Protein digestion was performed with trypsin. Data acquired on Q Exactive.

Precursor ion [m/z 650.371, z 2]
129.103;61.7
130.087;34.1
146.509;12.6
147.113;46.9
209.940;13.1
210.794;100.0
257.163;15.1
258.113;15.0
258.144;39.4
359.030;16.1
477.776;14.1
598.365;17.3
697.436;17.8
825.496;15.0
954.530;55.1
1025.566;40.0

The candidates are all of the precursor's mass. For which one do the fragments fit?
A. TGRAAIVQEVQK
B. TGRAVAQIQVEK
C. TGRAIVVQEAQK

Option C.

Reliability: 99%
Peak annotations: 129.103: y1-H2O; 130.087: y1-NH3; 147.113: y1; 257.163: y2-H2O; 258.144: y2-NH3; 477.776: b9^2; 598.365: b6; 697.436: b7; 825.496: b8; 954.530: b9; 1025.566: b10